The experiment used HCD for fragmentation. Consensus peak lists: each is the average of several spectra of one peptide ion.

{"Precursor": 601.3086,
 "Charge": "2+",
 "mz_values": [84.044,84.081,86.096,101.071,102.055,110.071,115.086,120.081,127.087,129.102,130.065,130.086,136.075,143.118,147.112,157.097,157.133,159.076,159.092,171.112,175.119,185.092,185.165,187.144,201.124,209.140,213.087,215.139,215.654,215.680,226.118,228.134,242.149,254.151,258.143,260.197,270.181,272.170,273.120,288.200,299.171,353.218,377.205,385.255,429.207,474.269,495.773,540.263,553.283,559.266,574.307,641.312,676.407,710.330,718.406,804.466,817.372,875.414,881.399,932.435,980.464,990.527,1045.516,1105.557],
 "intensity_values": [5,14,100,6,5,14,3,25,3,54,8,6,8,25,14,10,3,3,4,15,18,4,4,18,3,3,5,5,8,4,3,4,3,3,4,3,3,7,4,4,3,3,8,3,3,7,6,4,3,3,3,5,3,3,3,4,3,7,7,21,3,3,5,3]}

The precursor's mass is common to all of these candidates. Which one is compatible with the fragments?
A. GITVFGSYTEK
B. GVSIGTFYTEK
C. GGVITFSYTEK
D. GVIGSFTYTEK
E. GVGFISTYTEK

Answer D: GVIGSFTYTEK. The b and y ions that match come to 5 for A, 5 for B, 4 for C, 9 for D and 7 for E.

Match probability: 98%
Matched peaks:
m/z 84.04: E-H2O immonium
m/z 84.08: K-NH3 immonium
m/z 86.10: L/I immonium
m/z 102.06: E immonium
m/z 120.08: F immonium
m/z 129.10: a2
m/z 130.09: y1-NH3
m/z 136.08: Y immonium
m/z 143.12: int. IG-CO
m/z 147.11: y1
m/z 157.10: b2
m/z 171.11: int. IG
m/z 258.14: y2-H2O
m/z 270.18: b3
m/z 377.21: y3
m/z 429.21: y7-H2O 2+
m/z 540.26: y4
m/z 641.31: y5
m/z 875.41: y7
m/z 932.44: y8
m/z 1045.52: y9